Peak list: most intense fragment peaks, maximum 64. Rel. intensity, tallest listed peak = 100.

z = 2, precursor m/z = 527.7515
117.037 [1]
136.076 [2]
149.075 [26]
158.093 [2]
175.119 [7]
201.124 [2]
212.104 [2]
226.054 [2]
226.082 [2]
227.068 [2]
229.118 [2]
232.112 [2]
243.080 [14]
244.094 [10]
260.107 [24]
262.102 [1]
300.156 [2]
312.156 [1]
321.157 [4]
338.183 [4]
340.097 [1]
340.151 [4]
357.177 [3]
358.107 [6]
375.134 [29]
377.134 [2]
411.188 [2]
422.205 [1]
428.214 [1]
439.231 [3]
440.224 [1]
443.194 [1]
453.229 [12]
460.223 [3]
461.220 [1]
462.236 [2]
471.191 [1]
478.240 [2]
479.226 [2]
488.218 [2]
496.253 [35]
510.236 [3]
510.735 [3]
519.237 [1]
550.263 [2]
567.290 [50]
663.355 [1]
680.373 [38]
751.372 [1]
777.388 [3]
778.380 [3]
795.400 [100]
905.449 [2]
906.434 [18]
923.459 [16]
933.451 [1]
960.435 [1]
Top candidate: MQDLAGTYR - firm, 99%
PTMs: none
Precursor error: -2.7 ppm
Matched intensity: 87%
Observed mass: 1053.488 Da
Order not shown by the fragments: none
Marked peaks: 175.119 y1, 338.183 y2, 439.231 y3, 496.253 y4, 567.290 y5, 680.373 y6, 795.400 y7, 923.459 y8, 462.236 y8^2+, 260.107 b2, 375.134 b3, 488.218 b4, 158.093 y1-17, 321.157 y2-17, 422.205 y3-17, 478.240 y4-18, 479.226 y4-17, 550.263 y5-17, 777.388 y7-18, 778.380 y7-17, 905.449 y8-18, 906.434 y8-17, 453.229 y8-18^2+, 243.080 b2-17, 358.107 b3-17, 471.191 b4-17, 232.112 a2, 460.223 a4, 519.237 prec-17^2+, 201.124 DL-28 internal, 229.118 DL internal, 244.094 QD internal, 300.156 DLA internal, 357.177 QDL internal, 428.214 QDLA internal, 136.076 imm. Y

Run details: The sample originates from Homo sapiens. The fragmentation method was HCD.